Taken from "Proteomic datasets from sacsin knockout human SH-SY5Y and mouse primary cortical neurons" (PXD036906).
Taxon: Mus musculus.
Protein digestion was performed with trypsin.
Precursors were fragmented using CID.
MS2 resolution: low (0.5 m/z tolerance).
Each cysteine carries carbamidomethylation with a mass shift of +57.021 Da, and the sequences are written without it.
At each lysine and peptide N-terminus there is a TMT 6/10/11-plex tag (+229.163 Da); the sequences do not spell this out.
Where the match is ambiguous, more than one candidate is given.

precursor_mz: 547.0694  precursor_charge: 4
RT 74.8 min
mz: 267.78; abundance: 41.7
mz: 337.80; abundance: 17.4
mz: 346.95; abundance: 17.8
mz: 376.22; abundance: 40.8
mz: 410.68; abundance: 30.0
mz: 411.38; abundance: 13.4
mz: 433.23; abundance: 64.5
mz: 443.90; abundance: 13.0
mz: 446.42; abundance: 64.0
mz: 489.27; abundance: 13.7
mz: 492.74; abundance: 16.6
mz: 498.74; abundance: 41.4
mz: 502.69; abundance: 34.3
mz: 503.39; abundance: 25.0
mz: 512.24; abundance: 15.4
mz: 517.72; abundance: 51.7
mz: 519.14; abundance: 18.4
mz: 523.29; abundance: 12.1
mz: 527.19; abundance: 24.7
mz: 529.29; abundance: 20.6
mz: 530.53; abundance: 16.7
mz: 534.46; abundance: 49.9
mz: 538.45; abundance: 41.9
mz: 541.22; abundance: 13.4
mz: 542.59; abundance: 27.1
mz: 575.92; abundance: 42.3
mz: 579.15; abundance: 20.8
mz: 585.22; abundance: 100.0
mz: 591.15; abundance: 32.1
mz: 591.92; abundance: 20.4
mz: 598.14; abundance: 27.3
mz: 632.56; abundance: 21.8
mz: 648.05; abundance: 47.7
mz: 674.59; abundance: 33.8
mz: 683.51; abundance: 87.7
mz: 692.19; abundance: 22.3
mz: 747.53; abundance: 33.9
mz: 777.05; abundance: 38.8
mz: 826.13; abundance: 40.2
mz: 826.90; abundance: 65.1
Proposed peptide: LTTFQALQHPWVTGK
Est. probability: 99%
Other possibilities: none found
Formula: C97[13C]8H163N23[15N]2O25
Intensity explained: 48%
Cleavages seen: 8 of 14
Organism: Mus musculus
Peak assignments:
* 683.51 = y10(2+)
* 826.90 = b12(2+)
* 433.23 = y2
* 534.46 = y3
* 648.05 = y9(2+)
* 267.78 = y3(2+)
* 498.74 = y11(3+)
* 376.22 = y1
* 777.05 = b11(2+)
* 502.69 = b7(2+)
* 747.53 = y11(2+)
* 591.15 = y8(2+)
* 542.59 = precursor-18(4+)
* 527.19 = y7(2+) or b3-18
* 692.19 = b4